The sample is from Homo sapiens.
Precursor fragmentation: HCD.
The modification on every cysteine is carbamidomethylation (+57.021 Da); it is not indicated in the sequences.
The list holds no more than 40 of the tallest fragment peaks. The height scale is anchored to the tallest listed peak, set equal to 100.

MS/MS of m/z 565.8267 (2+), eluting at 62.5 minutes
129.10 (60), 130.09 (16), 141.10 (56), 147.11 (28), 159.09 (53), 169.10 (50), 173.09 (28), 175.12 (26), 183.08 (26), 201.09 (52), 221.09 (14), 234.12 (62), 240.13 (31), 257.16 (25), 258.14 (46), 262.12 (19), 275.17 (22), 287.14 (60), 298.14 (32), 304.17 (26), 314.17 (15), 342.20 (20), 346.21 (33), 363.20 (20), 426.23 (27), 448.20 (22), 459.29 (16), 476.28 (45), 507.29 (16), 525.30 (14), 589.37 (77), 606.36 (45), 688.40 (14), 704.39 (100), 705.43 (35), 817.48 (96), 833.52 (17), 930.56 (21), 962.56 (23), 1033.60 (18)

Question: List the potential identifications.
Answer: PAEKVFLAQK (90%)

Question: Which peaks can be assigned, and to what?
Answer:
y1-H2O	129.10
y1-NH3	130.09
a2	141.10
y1	147.11
b2	169.10
y2-H2O	257.16
y2-NH3	258.14
y2	275.17
b3	298.14
y3	346.21
b4	426.23
y4	459.29
b5-H2O	507.29
b5	525.30
y5	606.36
y6-NH3	688.40
y6	705.43
y7	833.52
y8	962.56
y9	1033.60

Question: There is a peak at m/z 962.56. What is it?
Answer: It is y8 at m/z 962.56: the last 8 residues (EKVFLAQK), charge 1+.